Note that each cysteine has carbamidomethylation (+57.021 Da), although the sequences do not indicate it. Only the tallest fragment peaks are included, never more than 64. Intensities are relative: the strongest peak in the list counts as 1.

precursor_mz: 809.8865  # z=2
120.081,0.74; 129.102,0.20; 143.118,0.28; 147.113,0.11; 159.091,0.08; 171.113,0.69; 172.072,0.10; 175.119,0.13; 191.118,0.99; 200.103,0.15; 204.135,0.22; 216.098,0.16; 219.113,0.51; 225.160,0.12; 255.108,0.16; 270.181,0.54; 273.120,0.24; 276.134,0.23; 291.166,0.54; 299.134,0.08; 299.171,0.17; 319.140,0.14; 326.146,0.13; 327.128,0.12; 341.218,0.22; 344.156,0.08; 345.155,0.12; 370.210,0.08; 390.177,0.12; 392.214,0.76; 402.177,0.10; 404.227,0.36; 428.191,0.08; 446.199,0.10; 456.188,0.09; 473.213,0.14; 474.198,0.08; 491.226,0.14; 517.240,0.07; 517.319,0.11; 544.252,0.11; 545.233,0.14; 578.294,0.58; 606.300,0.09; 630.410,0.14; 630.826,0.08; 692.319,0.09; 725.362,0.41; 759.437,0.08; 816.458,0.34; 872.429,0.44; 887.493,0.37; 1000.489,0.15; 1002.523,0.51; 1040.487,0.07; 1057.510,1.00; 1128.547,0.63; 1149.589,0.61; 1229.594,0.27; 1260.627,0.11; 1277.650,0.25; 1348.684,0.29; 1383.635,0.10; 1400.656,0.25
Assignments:
147.113	y1 +K
204.135	y2 +G
291.166	y3 +S
392.214	y4 +T
578.294	y5 +W
725.362	y6 +F
872.429	y7 +F
1000.489	y8 +Q
1057.510	y9 +G
1128.547	y10 +A
1229.594	y11 +T
1400.656	y13 +GN
219.113	b2 +AF
276.134	b3 +G
390.177	b4 +N
491.226	b5 +T
129.102	y1-H2O
1040.487	y9-NH3
606.300	y11-H2O^2
1383.635	y13-NH3
692.319	y13-NH3^2
473.213	b5-H2O
474.198	b5-NH3
544.252	b6-H2O
545.233	b6-NH3
191.118	a2
172.072	int GN
216.098	int NT
255.108	int GNT-H2O
273.120	int GNT
319.140	int FGN
344.156	int GNTA
120.081	immonium F
159.091	immonium W
Candidate: AFGNTAGQFFWTSGK, probability 99%
PTMs: none | Formula: C76H103N19O21 | Monoisotopic mass: 1617.7576 Da | Error: +0.5 ppm | Backbone bonds with an ion: 13 of 14 | Organism: Psylliodes chrysocephalus | Residues the ladder does not order: A1-F2
Likely co-fragmented peptide: AVVAQFDAGELITQR, 2+, precursor 809.43. Ions: b2 171.113, y1 175.119, b3 270.181, b4 341.218, y3 404.227, y6 759.437, y7 816.458, y8 887.493, y9 1002.523, y10 1149.589, y11 1277.650, y12 1348.684

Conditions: Source species: Psylliodes chrysocephalus. Conditions of this sample: material: whole body, adult females (pool of 4). Enzymatic digestion was performed using trypsin. Instrument = Q Exactive; fragmentation = HCD.